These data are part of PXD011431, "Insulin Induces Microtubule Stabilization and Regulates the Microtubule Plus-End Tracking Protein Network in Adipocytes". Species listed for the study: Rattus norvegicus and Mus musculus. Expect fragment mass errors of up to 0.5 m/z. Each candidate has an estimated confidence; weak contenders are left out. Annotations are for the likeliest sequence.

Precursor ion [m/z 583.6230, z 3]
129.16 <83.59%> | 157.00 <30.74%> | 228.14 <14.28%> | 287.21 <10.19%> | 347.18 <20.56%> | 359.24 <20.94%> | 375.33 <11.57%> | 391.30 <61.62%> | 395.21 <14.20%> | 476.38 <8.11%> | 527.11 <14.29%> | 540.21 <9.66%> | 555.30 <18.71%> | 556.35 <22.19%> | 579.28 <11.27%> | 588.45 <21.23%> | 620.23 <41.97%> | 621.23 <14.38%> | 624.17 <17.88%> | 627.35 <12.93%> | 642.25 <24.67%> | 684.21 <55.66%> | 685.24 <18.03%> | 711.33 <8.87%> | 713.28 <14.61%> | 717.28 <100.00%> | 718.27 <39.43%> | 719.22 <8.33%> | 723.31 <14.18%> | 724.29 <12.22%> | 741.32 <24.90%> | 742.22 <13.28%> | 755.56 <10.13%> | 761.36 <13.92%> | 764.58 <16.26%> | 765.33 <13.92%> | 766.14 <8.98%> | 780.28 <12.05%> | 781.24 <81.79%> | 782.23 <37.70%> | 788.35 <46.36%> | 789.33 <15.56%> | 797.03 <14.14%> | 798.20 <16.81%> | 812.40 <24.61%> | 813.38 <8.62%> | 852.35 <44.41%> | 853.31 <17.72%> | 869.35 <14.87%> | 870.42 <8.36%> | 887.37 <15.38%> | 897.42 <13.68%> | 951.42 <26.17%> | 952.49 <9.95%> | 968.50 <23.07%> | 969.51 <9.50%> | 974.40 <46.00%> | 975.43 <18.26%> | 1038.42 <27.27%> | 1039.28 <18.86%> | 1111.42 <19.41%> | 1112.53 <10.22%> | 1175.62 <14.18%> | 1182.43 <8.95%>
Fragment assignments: y4 = 540.21, y5 +S = 627.35, y6 +G = 684.21, y7 +P = 781.24, y8 +A = 852.35, y9 +V = 951.42, y9 2+ = 476.38, y10 +S = 1038.42, y11 +H = 1175.62, y11 2+ = 588.45, y14 2+ +FQA = 761.36, y15 2+ +A = 797.03, b2 +GV = 157.00, b7 = 711.33, b9 +SV = 897.42, b10 +A = 968.50, b8-H2O = 780.28, a2 = 129.16, b3 or y2-H2O = 228.14, a4 or b7-H2O 2+ = 347.18, y7 2+ or b8-NH3 2+ = 391.30, y6 iso1 = 685.24, y7 iso1 = 782.23, y8 iso1 = 853.31, y9 iso1 = 952.49, b10 iso1 = 969.51, y10 iso1 = 1039.28
Possible identities: {"GVAFQAHSVAPGSFM[Oxidation]AR": "almost certain, 99%"}
Modified residues: oxidation on M15
Theoretical neutral mass: 1747.8464 Da
Bonds covered: 10 of 16
Observed mass: 1747.847 Da
Order not fixed by the main ion series: G1-V2, F4-A6, F14-R17